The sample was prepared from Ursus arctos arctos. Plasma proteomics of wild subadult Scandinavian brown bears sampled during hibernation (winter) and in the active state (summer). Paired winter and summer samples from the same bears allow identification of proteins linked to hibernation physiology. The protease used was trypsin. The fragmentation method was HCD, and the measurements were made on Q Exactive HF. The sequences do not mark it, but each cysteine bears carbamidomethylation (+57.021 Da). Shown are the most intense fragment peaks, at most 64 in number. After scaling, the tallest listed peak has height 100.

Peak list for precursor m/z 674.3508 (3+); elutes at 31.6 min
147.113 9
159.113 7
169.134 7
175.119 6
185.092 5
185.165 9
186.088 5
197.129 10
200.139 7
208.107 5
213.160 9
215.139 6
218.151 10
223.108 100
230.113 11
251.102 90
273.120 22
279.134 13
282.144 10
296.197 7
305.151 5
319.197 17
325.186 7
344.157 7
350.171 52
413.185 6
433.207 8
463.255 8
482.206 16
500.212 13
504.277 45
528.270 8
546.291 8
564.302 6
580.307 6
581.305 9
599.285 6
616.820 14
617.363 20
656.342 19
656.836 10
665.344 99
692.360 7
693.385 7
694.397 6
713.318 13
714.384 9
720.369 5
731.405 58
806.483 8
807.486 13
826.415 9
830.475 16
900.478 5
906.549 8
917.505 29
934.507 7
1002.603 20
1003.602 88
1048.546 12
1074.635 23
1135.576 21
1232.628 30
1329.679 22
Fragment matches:
147.113 → y1 +K
218.151 → y2 +A
319.197 → y3 +T
504.277 → y5 +GQ
617.363 → y6 +L
731.405 → y7 +N
830.475 → y8 +V
917.505 → y9 +S
1048.546 → y10 +M
1135.576 → y11 +S
1232.628 → y12 +P
616.820 → y12(2+)
1329.679 → y13 +P
665.344 → y13(2+)
251.102 → b2 +SY
350.171 → b3 +V
463.255 → b4 +L
564.302 → b5 +T
692.360 → b6 +Q
200.139 → y2-H2O
714.384 → y7-NH3
900.478 → y9-NH3
656.342 → y13-H2O(2+)
656.836 → y13-NH3(2+)
720.369 → y14-H2O(2+)
546.291 → b5-H2O
223.108 → a2
185.092 → int(PS)
185.165 → int(VL-CO)
186.088 → int(GQ)
197.129 → int(LT-H2O)
213.160 → int(VL)
215.139 → int(LT)
230.113 → int(TQ)
282.144 → int(PPS)
413.185 → int(PPSM)
599.285 → int(PPSMSV)
Candidate sequences:
1. SYVLTQPPSMSVNLGQTAK - 99%
Modified residues: none
Molecular formula: C88H145N23O29S
Theoretical neutral mass: 2020.0299 Da
Error: +0.3 ppm
Share of listed intensity explained: 70%
Bond coverage: 16 of 18
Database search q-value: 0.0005
Order taken from the database: S1-Y2, G15-Q16